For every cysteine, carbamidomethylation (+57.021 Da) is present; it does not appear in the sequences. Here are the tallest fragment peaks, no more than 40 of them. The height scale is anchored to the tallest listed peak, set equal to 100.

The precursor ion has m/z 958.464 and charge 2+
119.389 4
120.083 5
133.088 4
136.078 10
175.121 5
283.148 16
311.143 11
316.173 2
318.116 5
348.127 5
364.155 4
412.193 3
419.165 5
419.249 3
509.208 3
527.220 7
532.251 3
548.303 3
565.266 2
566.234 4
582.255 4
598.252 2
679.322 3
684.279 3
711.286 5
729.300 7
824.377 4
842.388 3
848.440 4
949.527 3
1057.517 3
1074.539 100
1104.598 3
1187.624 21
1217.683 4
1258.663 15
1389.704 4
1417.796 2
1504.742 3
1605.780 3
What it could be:
* YFTDMALPENSVEMLR (prob. 99%)
PTMs: none | Chemical formula: C84H130N20O27S2 | Share of listed intensity explained: 85% | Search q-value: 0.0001 | Protein match: 2-succinyl-5-enolpyruvyl-6-hydroxy-3-cyclohexene-1-carboxylate synthase (menD, A0A7Z8CZF7) | Species: Carnobacterium divergens | Observed mass: 1914.913 Da | Order not shown by the fragments: Y1-F2, P8-E9, N10-E13, M14-L15
Annotated peaks:
ion	m/z
y(1)	175.121
y(3)	419.249
y(7)	848.440
y(9)	1074.539
y(10)	1187.624
y(11)	1258.663
y(12)	1389.704
y(13)	1504.742
y(14)	1605.780
b(2)	311.143
b(3)	412.193
b(4)	527.220
b(6)	729.300
b(7)	842.388
y(9)-NH3	1057.517
b(4)-H2O	509.208
b(6)-H2O	711.286
b(7)-H2O	824.377
a(2)	283.148
internal MAL	316.173
internal DMA	318.116
internal TDM	348.127
internal FTD	364.155
internal TDMA	419.165
imm F	120.083
imm Y	136.078

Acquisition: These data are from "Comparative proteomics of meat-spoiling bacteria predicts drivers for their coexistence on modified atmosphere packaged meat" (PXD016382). The sample: material: bacterial cells; medium: meat simulation medium; time: exponential growth phase. Enzymatic digestion was performed using trypsin. Mass spectrometer Q Exactive HF-X, fragmentation HCD.